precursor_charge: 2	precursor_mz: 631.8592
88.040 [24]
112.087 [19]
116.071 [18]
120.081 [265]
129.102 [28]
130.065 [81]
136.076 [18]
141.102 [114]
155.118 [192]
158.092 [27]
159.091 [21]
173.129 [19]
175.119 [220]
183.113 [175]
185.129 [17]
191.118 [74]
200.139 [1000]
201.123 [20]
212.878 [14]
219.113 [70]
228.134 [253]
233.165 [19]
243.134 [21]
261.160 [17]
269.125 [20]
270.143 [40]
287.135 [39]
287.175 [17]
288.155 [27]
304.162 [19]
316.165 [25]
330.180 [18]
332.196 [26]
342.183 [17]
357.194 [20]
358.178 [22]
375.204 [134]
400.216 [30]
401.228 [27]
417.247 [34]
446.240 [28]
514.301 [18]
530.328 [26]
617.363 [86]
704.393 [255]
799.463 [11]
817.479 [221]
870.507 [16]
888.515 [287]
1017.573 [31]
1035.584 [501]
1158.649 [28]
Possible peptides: {"NIFALSSLLER": "very high"}
PTMs: none; Molecular formula: C57H95N15O17; Monoisotopic mass: 1261.7030 Da; Share of listed intensity explained: 86%; Cleavages seen: 9 of 10; Precursor neutral mass: 1261.704 Da; Stretches of unproven order: N1-I2
Peak assignments: 112.087 is imm. R-NH3, 120.081 is imm. F, 158.092 is y1-NH3, 173.129 is internal-LS-CO, 175.119 is y1, 183.113 is internal-LS-H2O, 185.129 is internal-AL, 191.118 is internal-FA-CO, 200.139 is a2, 201.123 is internal-LS, 219.113 is internal-FA, 228.134 is b2, 233.165 is internal-IF-CO, 243.134 is internal-LE, 261.160 is internal-IF, 270.143 is internal-LSS-H2O, 287.135 is y2-NH3, 288.155 is internal-LSS, 304.162 is y2, 332.196 is internal-IFA, 357.194 is b3-H2O, 358.178 is b3-NH3, 375.204 is b3, 400.216 is y3-NH3, 417.247 is y3, 446.240 is b4, 530.328 is y4, 617.363 is y5, 704.393 is y6, 799.463 is y7-H2O, 817.479 is y7, 870.507 is y8-H2O, 888.515 is y8, 1017.573 is y9-H2O, 1035.584 is y9

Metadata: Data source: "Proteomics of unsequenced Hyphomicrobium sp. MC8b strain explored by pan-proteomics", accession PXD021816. Sample from Hyphomicrobium sp. MC8b. The sample: strain: MC8b; material: cells; medium: mineral minimal medium; time: exponential phase; genome: PRJEB40967. Proteins were proteolysed with trypsin. The experiment used Q Exactive HF as its mass spectrometer.